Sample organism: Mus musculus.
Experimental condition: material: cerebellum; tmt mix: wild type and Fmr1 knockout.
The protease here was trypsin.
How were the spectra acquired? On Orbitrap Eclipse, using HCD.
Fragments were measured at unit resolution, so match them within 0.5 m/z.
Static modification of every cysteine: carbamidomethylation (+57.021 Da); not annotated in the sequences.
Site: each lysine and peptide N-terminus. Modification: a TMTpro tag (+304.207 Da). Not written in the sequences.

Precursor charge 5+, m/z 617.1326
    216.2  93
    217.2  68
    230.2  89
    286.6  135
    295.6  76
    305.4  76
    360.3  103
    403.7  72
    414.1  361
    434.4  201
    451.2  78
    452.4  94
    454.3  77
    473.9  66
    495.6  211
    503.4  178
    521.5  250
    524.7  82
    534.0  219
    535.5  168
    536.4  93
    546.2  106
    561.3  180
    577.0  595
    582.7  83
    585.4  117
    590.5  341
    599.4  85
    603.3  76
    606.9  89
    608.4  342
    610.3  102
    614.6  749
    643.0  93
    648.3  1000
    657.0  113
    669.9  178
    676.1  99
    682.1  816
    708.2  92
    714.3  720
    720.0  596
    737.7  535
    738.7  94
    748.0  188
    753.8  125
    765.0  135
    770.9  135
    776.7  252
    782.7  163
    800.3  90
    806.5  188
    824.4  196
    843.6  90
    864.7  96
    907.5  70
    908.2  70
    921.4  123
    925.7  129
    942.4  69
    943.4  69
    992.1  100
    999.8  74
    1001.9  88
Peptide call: ESSESTNTTIEDEDTKVRK
Match probability: 99%
Mods: only the fixed ones
Calculated mass: 3080.6295 Da
Precursor error: -0.9 ppm
Explained intensity: 55%
Bonds covered: 11 of 18
Taxon: Mus musculus
Precursor neutral mass: 3080.627 Da
Order not shown by the fragments: E11-R18
Fragment assignments:
    216.2  93 "unknown"
    217.2  68 "unknown"
    230.2  89 "unknown"
    286.6  135 "unknown"
    295.6  76 "unknown"
    305.4  76 "unknown"
    360.3  103 "unknown"
    403.7  72 "unknown"
    414.1  361 "unknown"
    434.4  201 "b1"
    451.2  78 "y1"
    452.4  94 "unknown"
    454.3  77 "unknown"
    473.9  66 "unknown"
    495.6  211 "unknown"
    503.4  178 "b2-H2O"
    521.5  250 "b2"
    524.7  82 "unknown"
    534.0  219 "unknown"
    535.5  168 "unknown"
    536.4  93 "unknown"
    546.2  106 "unknown"
    561.3  180 "unknown"
    577.0  595 "y9+++"
    582.7  83 "unknown"
    585.4  117 "unknown"
    590.5  341 "b3-H2O or y2-NH3"
    599.4  85 "unknown"
    603.3  76 "unknown"
    606.9  89 "unknown"
    608.4  342 "b3"
    610.3  102 "unknown"
    614.6  749 "y10+++"
    643.0  93 "unknown"
    648.3  1000 "y11+++"
    657.0  113 "unknown"
    669.9  178 "unknown"
    676.1  99 "unknown"
    682.1  816 "y12+++"
    708.2  92 "unknown"
    714.3  720 "unknown"
    720.0  596 "y13+++"
    737.7  535 "b4"
    738.7  94 "b4 iso1"
    748.0  188 "unknown"
    753.8  125 "y14+++"
    765.0  135 "unknown"
    770.9  135 "unknown"
    776.7  252 "unknown"
    782.7  163 "unknown"
    800.3  90 "b12++ or y8++"
    806.5  188 "b5-H2O"
    824.4  196 "b5"
    843.6  90 "unknown"
    864.7  96 "b13++ or y9++"
    907.5  70 "b6-H2O"
    908.2  70 "unknown"
    921.4  123 "y10++"
    925.7  129 "b6"
    942.4  69 "unknown"
    943.4  69 "unknown"
    992.1  100 "unknown"
    999.8  74 "unknown"
    1001.9  88 "unknown"